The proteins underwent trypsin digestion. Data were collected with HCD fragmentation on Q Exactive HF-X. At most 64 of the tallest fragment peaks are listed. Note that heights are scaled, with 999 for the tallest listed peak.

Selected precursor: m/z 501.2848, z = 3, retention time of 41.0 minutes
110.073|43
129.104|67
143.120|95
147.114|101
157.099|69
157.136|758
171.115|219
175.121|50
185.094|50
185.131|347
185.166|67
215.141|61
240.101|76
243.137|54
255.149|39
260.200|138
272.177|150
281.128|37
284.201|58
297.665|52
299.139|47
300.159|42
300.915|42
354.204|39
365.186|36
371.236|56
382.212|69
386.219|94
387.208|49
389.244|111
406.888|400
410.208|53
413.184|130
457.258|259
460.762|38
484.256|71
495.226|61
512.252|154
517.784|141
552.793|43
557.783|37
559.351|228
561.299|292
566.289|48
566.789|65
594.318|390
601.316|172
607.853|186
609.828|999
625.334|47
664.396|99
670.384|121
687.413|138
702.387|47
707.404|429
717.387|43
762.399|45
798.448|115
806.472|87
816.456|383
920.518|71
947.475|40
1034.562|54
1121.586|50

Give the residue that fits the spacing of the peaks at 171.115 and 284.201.
Observed difference: 113.086. Matching residue: leucine or isoleucine (L/I). Residue mass: 113.084.

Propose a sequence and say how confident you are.
IGIPSNNVLHANPR, 99%

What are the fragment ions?
110.073: imm(H) | 143.120: a2 | 157.099: int. PS-CO | 171.115: b2 | 175.121: y1 | 185.094: int. PS | 255.149: y2-NH3 | 272.177: y2 | 281.128: int. PSN-H2O | 284.201: b3 | 297.665: y5++ | 299.139: int. PSN | 354.204: y6++ | 386.219: y3 | 406.888: y11+++ | 413.184: int. PSNN | 457.258: y4 | 460.762: y8++ | 512.252: int. PSNNV | 517.784: y9++ | 552.793: y10-NH3++ | 561.299: y10++ | 594.318: y5 | 601.316: y11-NH3++ | 609.828: y11++ | 625.334: int. PSNNVL | 707.404: y6 | 806.472: y7 | 920.518: y8 | 1034.562: y9 | 1121.586: y10